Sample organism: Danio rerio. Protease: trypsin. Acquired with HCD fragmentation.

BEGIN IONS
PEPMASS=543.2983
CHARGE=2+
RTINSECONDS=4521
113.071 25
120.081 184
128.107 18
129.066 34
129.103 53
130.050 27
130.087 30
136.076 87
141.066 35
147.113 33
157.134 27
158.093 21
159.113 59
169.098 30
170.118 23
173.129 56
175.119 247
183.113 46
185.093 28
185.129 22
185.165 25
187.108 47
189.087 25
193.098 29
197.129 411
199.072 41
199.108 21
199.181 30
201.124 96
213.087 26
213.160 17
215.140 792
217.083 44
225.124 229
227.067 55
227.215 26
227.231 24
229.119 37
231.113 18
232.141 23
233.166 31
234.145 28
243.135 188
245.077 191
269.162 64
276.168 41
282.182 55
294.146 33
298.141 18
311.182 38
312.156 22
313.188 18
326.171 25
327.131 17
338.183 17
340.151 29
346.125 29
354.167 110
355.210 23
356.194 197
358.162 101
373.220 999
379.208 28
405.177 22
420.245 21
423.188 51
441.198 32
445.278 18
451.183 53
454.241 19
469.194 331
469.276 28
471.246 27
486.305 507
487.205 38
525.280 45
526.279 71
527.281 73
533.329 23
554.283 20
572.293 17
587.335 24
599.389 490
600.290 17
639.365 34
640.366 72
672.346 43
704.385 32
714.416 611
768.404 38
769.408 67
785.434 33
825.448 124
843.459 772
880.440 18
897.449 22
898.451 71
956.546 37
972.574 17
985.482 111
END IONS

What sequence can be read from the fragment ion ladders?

A neutral mass of 1084.582 Da follows from the precursor at m/z 543.2983 with charge 2+.

y series from the C-terminal end, starting value H2O + H+ (19.018):
y1 175.119: +156.101 = R
y2 276.168: +101.049 = T
y3 373.220: +97.052 = P
y4 486.305: +113.085 = L/I
y5 599.389: +113.084 = L/I
y6 714.416: +115.027 = D
y7 843.459: +129.043 = E
y8 956.546: +113.087 = L/I
Delta (MH+ - last y): 129.04 = E

Start at 1.007 (a proton) and follow the b series from the N-terminus:
b2 243.135: +242.128 = a gap that may be E + L/I, or K + N (this step gives no order)
b4 487.205: +244.070 = a gap that may be D + E, or M(+15.99) + P (this step gives no order)
b5 600.290: +113.085 = L/I

Match = ELEDLLPTR, mass (calc.) = 1084.576 Da. The mass differences alone cannot distinguish L from I.

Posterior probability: 99%
Peak annotations:
m/z 175.12: y1 +R
m/z 276.17: y2 +T
m/z 373.22: y3 +P
m/z 486.31: y4 +L
m/z 599.39: y5 +L
m/z 714.42: y6 +D
m/z 843.46: y7 +E
m/z 956.55: y8 +L
m/z 243.14: b2 +EL
m/z 487.21: b4 +ED
m/z 600.29: b5 +L
m/z 158.09: y1-NH3
m/z 355.21: y3-H2O
m/z 356.19: y3-NH3
m/z 469.28: y4-NH3
m/z 825.45: y7-H2O
m/z 225.12: b2-H2O
m/z 354.17: b3-H2O
m/z 469.19: b4-H2O
m/z 215.14: a2
m/z 572.29: a5
m/z 199.11: PT internal
m/z 201.12: DL-CO internal
m/z 217.08: ED-CO internal
m/z 227.07: ED-H2O internal
m/z 229.12: DL internal
m/z 245.08: ED internal
m/z 340.15: LED-H2O internal
m/z 358.16: LED internal
m/z 471.25: LEDL internal